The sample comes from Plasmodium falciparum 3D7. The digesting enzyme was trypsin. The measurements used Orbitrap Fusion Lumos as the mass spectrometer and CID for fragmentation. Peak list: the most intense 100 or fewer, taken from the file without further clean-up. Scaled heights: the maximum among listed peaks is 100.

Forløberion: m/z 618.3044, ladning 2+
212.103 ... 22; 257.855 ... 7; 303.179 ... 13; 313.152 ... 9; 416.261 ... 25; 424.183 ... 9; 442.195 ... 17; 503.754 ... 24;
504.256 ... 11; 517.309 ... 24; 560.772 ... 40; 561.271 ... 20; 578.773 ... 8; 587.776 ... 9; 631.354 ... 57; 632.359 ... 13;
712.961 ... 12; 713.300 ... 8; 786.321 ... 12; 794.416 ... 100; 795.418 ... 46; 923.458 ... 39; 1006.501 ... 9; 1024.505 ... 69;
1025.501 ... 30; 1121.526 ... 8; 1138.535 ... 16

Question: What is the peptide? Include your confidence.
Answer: PNTEYNTIQR [0.99]

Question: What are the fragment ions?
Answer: b2 (212.10); y2 (303.18); b3 (313.15); y3 (416.26); b4-H2O (424.18); b4 (442.20); y8-H2O²⁺ (503.75); y8-H2O²⁺+i (504.26); y4 (517.31); y9-H2O²⁺ (560.77); y9-H2O²⁺+i (561.27); y5 (631.35); y5+i (632.36); y6 (794.42); y6+i (795.42); y7 (923.46); y8-H2O (1006.50); y8 (1024.51); y8+i (1025.50); y9-NH3 (1121.53); y9 (1138.54)